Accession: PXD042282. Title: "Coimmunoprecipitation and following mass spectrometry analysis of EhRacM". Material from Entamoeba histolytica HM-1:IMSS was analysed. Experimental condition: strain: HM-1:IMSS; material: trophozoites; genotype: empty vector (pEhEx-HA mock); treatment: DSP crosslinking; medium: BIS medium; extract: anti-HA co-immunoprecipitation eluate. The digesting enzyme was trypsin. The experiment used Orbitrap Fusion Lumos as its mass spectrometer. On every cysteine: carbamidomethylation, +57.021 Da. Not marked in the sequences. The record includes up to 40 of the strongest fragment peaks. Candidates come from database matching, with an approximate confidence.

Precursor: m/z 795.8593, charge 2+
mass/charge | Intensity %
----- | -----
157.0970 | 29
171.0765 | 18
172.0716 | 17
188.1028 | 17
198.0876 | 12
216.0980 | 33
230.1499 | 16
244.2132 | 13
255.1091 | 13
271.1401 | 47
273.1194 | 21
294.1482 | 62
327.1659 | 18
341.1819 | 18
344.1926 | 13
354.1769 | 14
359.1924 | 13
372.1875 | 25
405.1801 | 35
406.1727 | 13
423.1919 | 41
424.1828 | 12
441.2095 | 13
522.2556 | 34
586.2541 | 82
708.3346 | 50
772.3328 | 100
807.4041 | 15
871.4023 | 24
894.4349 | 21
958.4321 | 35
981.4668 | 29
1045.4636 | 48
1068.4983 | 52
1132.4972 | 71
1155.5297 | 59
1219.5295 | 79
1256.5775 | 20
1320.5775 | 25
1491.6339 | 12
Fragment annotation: 772.3328 y5+; 586.2541 y4+; 1219.5295 y10+; 1132.4972 y9+; 294.1482 y2+; 1155.5297 y10-CH4SO+; 1068.4983 y9-CH4SO+; 708.3346 y5-CH4SO+; 1045.4636 y8+; 271.1401 b3+; 423.1919 y3+; 958.4321 y7+; 405.1801 y3-H2O+; 522.2556 y4-CH4SO+; 216.0980 int(NT); 981.4668 y8-CH4SO+; 157.0970 b2+; 372.1875 b4+; 1320.5775 y11+; 871.4023 y6+; 894.4349 y7-CH4SO+; 273.1194 int(GNT); 1256.5775 y11-CH4SO+; 172.0716 int(GN); 188.1028 int(NT-CO); 230.1499 y2-CH4SO+; 807.4041 y6-CH4SO+; 354.1769 b4-H2O+; 255.1091 int(GNT-H2O); 359.1924 y3-CH4SO+; 441.2095 b5-H2O+; 344.1926 a4+; 1491.6339 y13+; 198.0876 int(NT-H2O)
Candidate: VGNTSSSSVWYEM(ox)K
Confidence: very strong, 99%
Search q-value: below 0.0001; Protein's organism: Entamoeba histolytica; Observed mass: 1589.704 Da; Residues the ladder does not order: M13-K14